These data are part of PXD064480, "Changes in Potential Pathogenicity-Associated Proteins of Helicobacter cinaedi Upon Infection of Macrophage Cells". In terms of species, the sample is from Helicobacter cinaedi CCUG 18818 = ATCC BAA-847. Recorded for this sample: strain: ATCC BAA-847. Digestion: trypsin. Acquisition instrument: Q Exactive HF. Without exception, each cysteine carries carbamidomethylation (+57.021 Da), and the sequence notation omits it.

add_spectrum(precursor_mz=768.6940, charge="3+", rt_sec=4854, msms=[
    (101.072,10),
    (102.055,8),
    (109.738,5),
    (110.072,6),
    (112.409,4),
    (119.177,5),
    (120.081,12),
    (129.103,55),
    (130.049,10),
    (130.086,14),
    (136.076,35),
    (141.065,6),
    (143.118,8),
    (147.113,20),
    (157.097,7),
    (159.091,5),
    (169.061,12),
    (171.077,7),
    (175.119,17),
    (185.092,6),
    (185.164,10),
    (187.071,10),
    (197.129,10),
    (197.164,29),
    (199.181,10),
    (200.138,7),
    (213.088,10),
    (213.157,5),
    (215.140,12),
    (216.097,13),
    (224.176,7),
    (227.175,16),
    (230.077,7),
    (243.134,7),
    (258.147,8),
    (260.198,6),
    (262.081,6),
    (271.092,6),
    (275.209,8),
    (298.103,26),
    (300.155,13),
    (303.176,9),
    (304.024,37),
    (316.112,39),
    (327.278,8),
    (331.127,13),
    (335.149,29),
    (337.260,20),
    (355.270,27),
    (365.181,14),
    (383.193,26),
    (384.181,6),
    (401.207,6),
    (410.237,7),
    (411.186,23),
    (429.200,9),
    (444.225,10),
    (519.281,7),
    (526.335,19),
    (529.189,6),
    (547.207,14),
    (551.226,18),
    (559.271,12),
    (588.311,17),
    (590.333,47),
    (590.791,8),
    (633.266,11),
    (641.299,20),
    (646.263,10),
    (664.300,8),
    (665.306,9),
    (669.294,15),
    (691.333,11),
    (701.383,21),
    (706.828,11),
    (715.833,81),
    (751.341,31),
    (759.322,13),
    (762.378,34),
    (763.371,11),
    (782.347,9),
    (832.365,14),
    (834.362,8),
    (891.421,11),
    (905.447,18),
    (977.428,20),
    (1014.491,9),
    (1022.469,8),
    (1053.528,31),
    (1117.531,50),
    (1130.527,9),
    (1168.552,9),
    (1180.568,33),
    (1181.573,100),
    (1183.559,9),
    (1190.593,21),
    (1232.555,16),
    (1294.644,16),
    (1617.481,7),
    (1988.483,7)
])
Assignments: y1 +K = 147.113; y2 +K = 275.209; y5 +PAM[Oxidation] = 590.333; y7 +WE = 905.447; y9 +PD = 1117.531; y9(2+) = 559.271; y10 +D = 1232.555; y14(2+) = 832.365; b2 +EG = 187.071; b3 +E = 316.112; b4 +I = 429.200; y1-18 = 129.103; y1-17 = 130.086; y5-64 = 526.335; y7-18(2+) = 444.225; b2-18 = 169.061; b3-18 = 298.103; b4-18 = 411.186; a1 = 102.055; internal GEI = 300.155; internal TDN = 331.127; immonium W = 159.091
Match: EGEILVTDNTDPDWEPAM[Oxidation]KK
Posterior probability: 0.99
Modified residues: oxidation on M18
Molecular formula: C99H154N24O37S
Monoisotopic mass: 2303.0627 Da
Share of listed intensity explained: 27%
Bond coverage: 10 of 19
Protein's organism: Helicobacter cinaedi
Precursor neutral mass: 2303.060 Da